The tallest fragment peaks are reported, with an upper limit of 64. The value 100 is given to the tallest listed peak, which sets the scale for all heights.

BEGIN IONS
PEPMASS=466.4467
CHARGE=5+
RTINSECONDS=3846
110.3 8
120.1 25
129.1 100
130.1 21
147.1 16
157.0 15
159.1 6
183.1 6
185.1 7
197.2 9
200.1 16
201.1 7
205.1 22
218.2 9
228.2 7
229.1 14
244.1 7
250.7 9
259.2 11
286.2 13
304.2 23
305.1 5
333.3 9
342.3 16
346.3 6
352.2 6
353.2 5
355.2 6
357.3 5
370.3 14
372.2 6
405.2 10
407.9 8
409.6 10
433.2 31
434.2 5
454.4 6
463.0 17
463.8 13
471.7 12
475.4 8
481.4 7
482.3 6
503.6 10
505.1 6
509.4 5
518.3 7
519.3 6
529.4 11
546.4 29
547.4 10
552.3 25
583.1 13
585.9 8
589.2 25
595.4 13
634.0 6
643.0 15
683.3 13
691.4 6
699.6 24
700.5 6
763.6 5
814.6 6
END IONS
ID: FGVEIEGAKLNLDQMHAEKAK - 99%
Mods: none | Elemental formula: C102H166N28O32S | Explained intensity: 54% | Cleavages seen: 14 of 20 | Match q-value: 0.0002 | Order not fixed by the main ion series: F1-G2, I5-A8, L12-D13, Q14-M15
Explained peaks:
120.1	immonium F
129.1	y1-H2O
147.1	y1
200.1	y2-H2O
205.1	b2
218.2	y2
286.2	b3-H2O
304.2	b3
342.3	y6²⁺
346.3	y3
405.2	a4
433.2	b4
434.2	b4 M+1
471.7	y8²⁺
475.4	y4
518.3	a5
529.4	y9²⁺ or y5-NH3
546.4	y5
547.4	y5 M+1
585.9	y10²⁺
643.0	y11²⁺
683.3	y6
699.6	y12²⁺
763.6	y13²⁺

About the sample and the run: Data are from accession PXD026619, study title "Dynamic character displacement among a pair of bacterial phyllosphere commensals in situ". The study covers Rhizobium sp. Leaf68 and Sphingomonas sp. Leaf257. The sample was digested using trypsin. The instrument was Orbitrap Fusion, and the fragmentation method was HCD. Expect fragment mass errors of up to 0.5 m/z.